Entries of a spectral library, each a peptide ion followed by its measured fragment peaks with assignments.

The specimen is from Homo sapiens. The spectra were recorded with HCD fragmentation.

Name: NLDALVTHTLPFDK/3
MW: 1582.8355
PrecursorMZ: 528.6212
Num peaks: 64
110.07 17 immonium H
120.08 11 immonium F
129.10 23 y1-H2O
130.09 18 y1-NH3
136.08 5
141.10 9
143.12 3
147.11 27 y1
155.12 21
157.13 7 int AL-CO
159.08 6 int DA-CO
183.11 24 int VT-H2O
185.13 6 int AL
185.17 9
187.07 16 int DA
199.18 3
200.14 100 a2
201.12 11 int VT
211.11 8 b2-NH3
217.13 5
226.12 5
228.13 15 b2
229.12 5 int LD
239.11 8 int TH
248.16 10
258.17 6
262.14 18 y2
300.16 29 int LDA
309.11 3
310.14 9
343.16 5 b3
360.15 14 int PFD
399.22 3 int DALV
409.21 9 y3
423.22 3
429.23 13 y7++
470.75 7 y8-H2O++
479.75 14 y8++
488.26 5
493.93 3
506.26 50 y4
511.26 8
511.60 3
517.27 6
520.28 6 y9-H2O++
577.33 3
585.83 13 y10++
619.35 10 y5
620.34 3
621.35 11 y11++
669.85 7 y12-H2O++
678.86 18 y12++
679.37 18 y12++ 13C
720.39 17 y6
738.38 3
740.39 7
833.45 6
851.46 3
857.46 12 y7
940.49 5 y8-H2O
958.50 26 y8
959.49 15
1057.57 13 y9
1058.56 5
Confidence: secure